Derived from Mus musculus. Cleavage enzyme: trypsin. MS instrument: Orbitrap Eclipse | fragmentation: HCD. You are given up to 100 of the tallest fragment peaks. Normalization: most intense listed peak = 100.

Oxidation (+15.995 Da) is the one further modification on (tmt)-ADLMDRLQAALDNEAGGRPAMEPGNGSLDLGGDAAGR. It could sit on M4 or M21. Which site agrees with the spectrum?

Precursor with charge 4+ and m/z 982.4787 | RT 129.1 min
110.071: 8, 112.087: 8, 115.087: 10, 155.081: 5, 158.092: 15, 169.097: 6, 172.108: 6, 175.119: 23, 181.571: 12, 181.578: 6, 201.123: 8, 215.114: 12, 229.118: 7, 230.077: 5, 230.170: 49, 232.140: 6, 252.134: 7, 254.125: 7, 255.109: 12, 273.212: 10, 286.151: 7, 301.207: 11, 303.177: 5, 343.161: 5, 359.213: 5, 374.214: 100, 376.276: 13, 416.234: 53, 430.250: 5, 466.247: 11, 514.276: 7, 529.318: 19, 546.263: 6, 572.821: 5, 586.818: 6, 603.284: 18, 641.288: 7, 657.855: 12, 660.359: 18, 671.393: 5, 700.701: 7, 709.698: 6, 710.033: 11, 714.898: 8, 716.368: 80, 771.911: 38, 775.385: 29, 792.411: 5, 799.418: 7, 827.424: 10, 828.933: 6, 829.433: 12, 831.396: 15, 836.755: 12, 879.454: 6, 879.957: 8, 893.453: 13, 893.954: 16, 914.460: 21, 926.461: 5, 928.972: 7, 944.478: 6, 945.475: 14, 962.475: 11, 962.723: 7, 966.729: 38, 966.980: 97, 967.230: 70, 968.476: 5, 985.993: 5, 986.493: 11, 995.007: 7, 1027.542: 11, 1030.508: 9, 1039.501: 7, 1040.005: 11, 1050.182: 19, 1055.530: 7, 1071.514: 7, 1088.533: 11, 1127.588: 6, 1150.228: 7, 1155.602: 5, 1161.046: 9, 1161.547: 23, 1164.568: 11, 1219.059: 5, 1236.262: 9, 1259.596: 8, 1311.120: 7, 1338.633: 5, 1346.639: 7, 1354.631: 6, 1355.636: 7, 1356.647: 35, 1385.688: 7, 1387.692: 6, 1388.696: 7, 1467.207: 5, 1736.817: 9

M21 fits b4 at 660.359, b12++ at 771.911 and b5 at 775.385; the alternative, M4, fails to. The modification is placed on M21, which gives (tmt)-ADLMDRLQAALDNEAGGRPAM(ox)EPGNGSLDLGGDAAGR.

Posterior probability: 0.99
Matched peaks:
Imm-R-NH3 112.087
internal PG 155.081
y1-NH3 158.092
internal PA 169.097
y1 175.119
internal SL 201.123
y2-NH3 215.114
internal DL 229.118
internal DN 230.077
cleaved tag 230.170
y2 232.140
a1 273.212
y3-NH3 286.151
b1 301.207
y3 303.177
internal LDN 343.161
y4 374.214
b2 416.234
b6++ 466.247
b7-NH3++ 514.276
b3 529.318
y6 546.263
b8++ 586.818
y7 603.284
b10++ 657.855
b4 660.359
b18+++ 709.698
b18+++ isotope 710.033
y8 716.368
b12++ 771.911
b5 775.385
b13++ 828.933
b13++ isotope 829.433
y9 831.396
b14++ 893.453
b14++ isotope 893.954
b6-NH3 914.460
y10-H2O 926.461
b15++ 928.972
y10 944.478
b17++ 985.993
b17++ isotope 986.493
b7-NH3 1027.542
b18-NH3++ 1055.530
y12 1088.533
b8-NH3 1155.602
y14 1259.596
y15-H2O 1338.633
y15 1356.647
y19-CH4SO 1736.817